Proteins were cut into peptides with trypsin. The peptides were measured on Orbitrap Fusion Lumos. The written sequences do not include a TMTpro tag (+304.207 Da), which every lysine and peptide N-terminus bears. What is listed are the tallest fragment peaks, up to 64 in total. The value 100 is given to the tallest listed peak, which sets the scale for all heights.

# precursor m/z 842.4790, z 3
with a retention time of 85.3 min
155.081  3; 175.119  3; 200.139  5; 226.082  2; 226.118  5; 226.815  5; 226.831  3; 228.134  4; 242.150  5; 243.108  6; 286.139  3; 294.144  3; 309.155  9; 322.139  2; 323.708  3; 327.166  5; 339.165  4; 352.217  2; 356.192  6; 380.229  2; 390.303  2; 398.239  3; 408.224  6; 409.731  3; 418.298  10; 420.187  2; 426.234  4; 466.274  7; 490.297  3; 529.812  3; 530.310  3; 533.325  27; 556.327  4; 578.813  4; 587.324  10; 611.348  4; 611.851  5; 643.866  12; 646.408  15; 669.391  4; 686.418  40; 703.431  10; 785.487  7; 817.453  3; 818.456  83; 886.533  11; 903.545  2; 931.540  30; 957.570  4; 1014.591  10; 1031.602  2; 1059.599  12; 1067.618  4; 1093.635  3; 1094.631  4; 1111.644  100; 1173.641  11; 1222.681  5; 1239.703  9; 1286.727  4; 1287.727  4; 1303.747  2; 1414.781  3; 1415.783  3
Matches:
1. IDIGDLQNLQPGATVPVTLTR: secure
Mods: only the fixed ones
Precursor error: -1.3 ppm
Stretches of unproven order: P16-V17, T18-T20
Ions assigned: int(PG) at 155.08 | y1 at 175.12 | int(NL-CO) at 200.14 | int(QP) at 226.12 | int(NL) at 228.13 | int(LQ) at 242.15 | int(QN) at 243.11 | int(DIG) at 286.14 | int(PGAT) at 327.17 | int(LQN) at 356.19 | a1 at 390.30 | b1 at 418.30 | int(PGATV) at 426.23 | y4 at 490.30 | b2 at 533.33 | y11 2+ at 556.33 | y12-H2O 2+ at 611.35 | y12-H2O 2+ 13C at 611.85 | b3 at 646.41 | y6-NH3 at 669.39 | y6 at 686.42 | b4 at 703.43 | y7 at 785.49 | b5 at 818.46 | y8 at 886.53 | a6 at 903.55 | b6 at 931.54 | y9 at 957.57 | y10 at 1014.59 | a7 at 1031.60 | b7 at 1059.60 | y11-H2O at 1093.64 | y11 at 1111.64 | b8 at 1173.64 | y12-NH3 at 1222.68 | y12 at 1239.70 | b9 at 1286.73 | b9 13C at 1287.73 | b10 at 1414.78 | b10 13C at 1415.78